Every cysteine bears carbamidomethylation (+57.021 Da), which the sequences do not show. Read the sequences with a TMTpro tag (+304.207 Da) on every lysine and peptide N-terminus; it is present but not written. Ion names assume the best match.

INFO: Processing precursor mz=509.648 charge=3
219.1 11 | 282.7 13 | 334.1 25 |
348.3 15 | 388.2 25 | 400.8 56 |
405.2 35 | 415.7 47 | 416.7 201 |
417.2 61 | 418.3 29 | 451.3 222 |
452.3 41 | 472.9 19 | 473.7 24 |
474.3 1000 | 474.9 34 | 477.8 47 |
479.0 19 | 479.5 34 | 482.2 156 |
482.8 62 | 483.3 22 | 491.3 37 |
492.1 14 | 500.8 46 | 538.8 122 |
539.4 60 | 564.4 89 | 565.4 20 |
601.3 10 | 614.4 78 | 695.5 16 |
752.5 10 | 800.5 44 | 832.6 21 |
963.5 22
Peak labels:
ion	m/z
b4++	388.2
b5++	416.7
y1+	451.3
y1+ 13C	452.3
b6++	482.2
b7++	538.8
y2+	564.4
y2+ 13C	565.4
y4+	752.5
b5+	832.6
b6+	963.5
Leading candidate: IPM[+15.9949]LGMIK
Probability correct: 0.90
Calculated mass: 1525.9221 Da; Share of listed intensity explained: 33%; Bond coverage: 4 of 7; Measured neutral mass: 1525.922 Da; Order not shown by the fragments: I1-L4

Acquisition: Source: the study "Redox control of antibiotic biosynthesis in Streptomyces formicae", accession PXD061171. Biological source: Streptomyces formicae. Sample conditions: material: whole-cell biomass; medium: SFM agar; time: 5 days growth. The protease used was trypsin. Mass spectrometer: Orbitrap Eclipse. Fragmentation method: CID. Fragment tolerance: 0.5 m/z.